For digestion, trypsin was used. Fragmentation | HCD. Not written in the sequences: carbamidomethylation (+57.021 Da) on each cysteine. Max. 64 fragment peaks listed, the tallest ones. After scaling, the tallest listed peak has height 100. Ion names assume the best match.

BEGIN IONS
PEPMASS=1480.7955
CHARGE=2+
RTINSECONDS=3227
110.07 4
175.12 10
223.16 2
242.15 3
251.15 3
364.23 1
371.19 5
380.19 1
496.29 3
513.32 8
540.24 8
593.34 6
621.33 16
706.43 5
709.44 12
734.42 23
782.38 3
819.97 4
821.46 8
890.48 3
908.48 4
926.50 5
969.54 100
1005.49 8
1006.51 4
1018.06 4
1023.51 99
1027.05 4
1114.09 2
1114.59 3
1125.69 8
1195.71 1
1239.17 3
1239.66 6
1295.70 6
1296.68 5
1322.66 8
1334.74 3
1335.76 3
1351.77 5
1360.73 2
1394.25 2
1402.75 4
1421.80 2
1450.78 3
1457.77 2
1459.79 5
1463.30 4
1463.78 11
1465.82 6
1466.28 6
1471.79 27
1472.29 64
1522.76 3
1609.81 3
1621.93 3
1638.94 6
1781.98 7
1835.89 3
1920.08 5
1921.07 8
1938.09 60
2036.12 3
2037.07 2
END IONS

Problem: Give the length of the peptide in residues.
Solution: Residues: 26.

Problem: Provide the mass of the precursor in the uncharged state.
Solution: The calculation (m/z − 1.00728) × 2 returns 2959.576 Da.

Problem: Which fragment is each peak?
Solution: y(17)^2+ at 969.54, b(9) at 1023.51, p-17^2+ at 1472.29, y(17) at 1938.09, p-18^2+ at 1471.79, b(6) at 734.42, b(5) at 621.33, y(6) at 709.44, y(1) at 175.12, y(9) at 1125.69, y(4) at 513.32, b(9)-18 at 1005.49, b(12) at 1322.66, y(17)-17 at 1921.07, b(7) at 821.46, y(23)^2+ at 1295.70, a(5) at 593.34, y(14) at 1638.94, y(22)^2+ M+1 at 1239.66, y(17)-18 at 1920.08, b(3) at 371.19, y(11) at 1351.77, a(6) at 706.43, y(18)^2+ at 1027.05, b(8) at 908.48, imm(H) at 110.07, y(18)-18^2+ at 1018.06, y(14)^2+ at 819.97, y(22)^2+ at 1239.17, b(17) at 1835.89, internal LH at 251.15, b(15) at 1609.81, b(8)-18 at 890.48, b(2) at 242.15, y(14)-17 at 1621.93, y(4)-17 at 496.29, y(11)-17 at 1334.74, b(14) at 1522.76, y(20)^2+ M+1 at 1114.59, y(12)-17 at 1421.80, y(20)^2+ at 1114.09, internal LH-28 at 223.16, internal LHL at 364.23, internal ELH at 380.19

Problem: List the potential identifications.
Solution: LQELHLSSN(deam)GLESLSPEFLRPVPQLR
How sure: 0.99
Other contenders: none

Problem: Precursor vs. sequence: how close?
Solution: Calculated m/z: 1480.7956; error: -0.1 ppm.

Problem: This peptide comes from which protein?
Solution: Leucine-rich alpha-2-glycoprotein (LRG1, P02750), residues 94 to 119.

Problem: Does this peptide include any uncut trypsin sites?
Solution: No.